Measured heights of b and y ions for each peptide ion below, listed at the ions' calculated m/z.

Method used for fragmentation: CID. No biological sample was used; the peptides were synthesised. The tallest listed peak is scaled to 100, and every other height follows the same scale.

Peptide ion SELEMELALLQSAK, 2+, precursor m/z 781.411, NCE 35
	(1415.709,4) = b_13
	(1345.740,12) = y_12
	(1344.672,13) = b_12
	(1257.640,39) = b_11
	(1232.656,18) = y_11
	(1129.581,100) = b_10
	(1103.613,35) = y_10
	(1016.497,86) = b_9
	(972.572,44) = y_9
	(903.413,70) = b_8
	(843.530,47) = y_8
	(832.376,39) = b_7
	(730.446,76) = y_7
	(719.292,25) = b_6
	(673.373,16) = y_12++
	(659.409,93) = y_6
	(616.831,2) = y_11++
	(590.249,11) = b_5
	(546.325,92) = y_5
	(459.209,14) = b_4
	(433.241,58) = y_4
	(330.166,7) = b_3
	(305.182,36) = y_3

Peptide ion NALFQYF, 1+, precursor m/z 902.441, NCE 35
	(737.362,100) = b_6
	(717.361,9) = y_5
	(604.277,22) = y_4
	(574.298,32) = b_5
	(457.208,12) = y_3
	(446.240,13) = b_4
	(329.150,5) = y_2
	(299.171,14) = b_3

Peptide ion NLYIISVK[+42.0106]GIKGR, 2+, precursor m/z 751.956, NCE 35
	(1328.794,4) = b_12
	(1275.778,17) = y_11
	(1271.772,1) = b_11
	(1143.677,6) = b_10
	(1112.715,46) = y_10
	(1030.593,6) = b_9
	(999.631,86) = y_9
	(973.572,7) = b_8
	(886.547,100) = y_8
	(803.466,3) = b_7
	(799.515,25) = y_7
	(704.398,5) = b_6
	(700.446,47) = y_6
	(694.935,9) = y_12++
	(664.900,2) = b_12++
	(638.393,60) = y_11++
	(636.390,2) = b_11++
	(617.366,9) = b_5
	(572.342,3) = b_10++
	(556.861,16) = y_10++
	(530.341,41) = y_5
	(504.282,28) = b_4
	(500.319,7) = y_9++
	(487.289,6) = b_8++
	(473.319,6) = y_4
	(443.777,7) = y_8++
	(391.198,56) = b_3
	(360.235,9) = y_3
	(232.140,6) = y_2
	(228.134,3) = b_2

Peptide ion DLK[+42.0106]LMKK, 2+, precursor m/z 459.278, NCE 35
	(771.443,2) = b_6
	(689.438,55) = y_5
	(643.348,12) = b_5
	(519.332,39) = y_4
	(512.308,23) = b_4
	(406.248,17) = y_3
	(401.765,100) = y_6++
	(399.224,41) = b_3
	(345.223,23) = y_5++
	(275.208,8) = y_2
	(260.170,5) = y_4++
	(229.118,7) = b_2
	(147.113,9) = y_1

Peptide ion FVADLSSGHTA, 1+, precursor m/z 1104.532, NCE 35
	(1015.484,100) = b_10
	(957.464,1) = y_10
	(914.437,84) = b_9
	(858.395,17) = y_9
	(787.358,11) = y_8
	(777.378,5) = b_8
	(672.331,19) = y_7
	(633.324,2) = b_6
	(559.247,13) = y_6
	(546.292,3) = b_5
	(472.215,10) = y_5
	(385.183,3) = y_4

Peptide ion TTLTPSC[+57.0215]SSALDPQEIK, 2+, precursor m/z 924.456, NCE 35
	(1701.800,6) = b_16
	(1645.810,2) = y_15
	(1588.716,5) = b_15
	(1532.726,8) = y_14
	(1459.673,2) = b_14
	(1431.678,100) = y_13
	(1334.626,4) = y_12
	(1247.594,6) = y_11
	(1234.562,38) = b_12
	(1119.535,12) = b_11
	(1087.563,12) = y_10
	(1006.451,4) = b_10
	(1000.531,11) = y_9
	(935.414,3) = b_9
	(913.499,7) = y_8
	(873.933,3) = y_16++
	(848.382,6) = b_8
	(842.462,18) = y_7
	(823.409,21) = y_15++
	(766.867,45) = y_14++
	(761.350,3) = b_7
	(729.378,29) = y_6
	(716.343,74) = y_13++
	(667.816,3) = y_12++
	(624.300,3) = y_11++
	(614.351,63) = y_5
	(601.319,2) = b_6
	(544.285,1) = y_10++
	(457.253,4) = y_8++
	(417.234,13) = b_4
	(389.239,2) = y_3
	(316.187,1) = b_3

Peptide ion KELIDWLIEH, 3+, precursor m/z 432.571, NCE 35
	(898.503,4) = b_7
	(785.419,27) = b_6
	(697.367,3) = y_5
	(599.340,16) = b_5
	(511.287,28) = y_4
	(506.297,8) = b_8++
	(484.313,10) = b_4
	(449.755,36) = b_7++
	(406.701,8) = y_6++
	(398.203,100) = y_3
	(393.213,17) = b_6++
	(371.229,5) = b_3
	(349.187,14) = y_5++
	(300.174,5) = b_5++
	(285.119,8) = y_2
	(256.147,16) = y_4++
	(199.605,6) = y_3++
	(156.077,3) = y_1

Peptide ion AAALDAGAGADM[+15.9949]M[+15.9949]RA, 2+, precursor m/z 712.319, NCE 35
	(1097.435,57) = y_11
	(982.408,20) = y_10
	(854.349,30) = y_8
	(726.291,10) = y_6
	(698.347,10) = b_9
	(676.800,37) = y_14++
	(667.795,100) = b_14++
	(655.254,7) = y_5
	(641.325,47) = b_8
	(605.763,23) = y_12++
	(570.288,20) = b_7
	(549.221,17) = y_11++
	(540.227,7) = y_4
	(442.230,7) = b_5
	(327.203,7) = b_4

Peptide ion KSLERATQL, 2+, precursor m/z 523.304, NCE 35
	(917.505,100) = y_8
	(914.505,3) = b_8
	(830.473,31) = y_7
	(786.447,16) = b_7
	(717.389,11) = y_6
	(685.399,6) = b_6
	(614.362,6) = b_5
	(588.346,11) = y_5
	(459.256,3) = y_8++
	(458.261,67) = b_4
	(393.727,3) = b_7++
	(361.208,3) = y_3
	(260.160,4) = y_2
	(229.634,3) = b_4++
	(216.134,3) = b_2

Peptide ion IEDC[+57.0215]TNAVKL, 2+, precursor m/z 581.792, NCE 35
	(1049.493,10) = y_9
	(1031.483,5) = b_9
	(920.451,100) = y_8
	(903.388,64) = b_8
	(805.424,15) = y_7
	(804.319,6) = b_7
	(733.282,4) = b_6
	(645.393,8) = y_6
	(619.239,2) = b_5
	(544.345,8) = y_5
	(525.250,10) = y_9++
	(518.192,4) = b_4
	(516.245,8) = b_9++
	(460.729,2) = y_8++
	(430.302,7) = y_4
	(359.265,10) = y_3
	(358.161,7) = b_3
	(260.197,50) = y_2
	(243.134,33) = b_2

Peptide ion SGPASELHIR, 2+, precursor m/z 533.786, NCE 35
	(922.510,2) = y_8
	(892.452,7) = b_9
	(825.458,9) = y_7
	(779.368,7) = b_8
	(754.421,34) = y_6
	(667.389,18) = y_5
	(642.309,3) = b_7
	(538.346,9) = y_4
	(490.270,15) = y_9++
	(461.759,100) = y_8++
	(425.262,18) = y_3
	(413.233,1) = y_7++
	(400.183,2) = b_5
	(377.714,2) = y_6++
	(313.151,4) = b_4
	(288.203,9) = y_2
	(242.114,5) = b_3
	(175.119,4) = y_1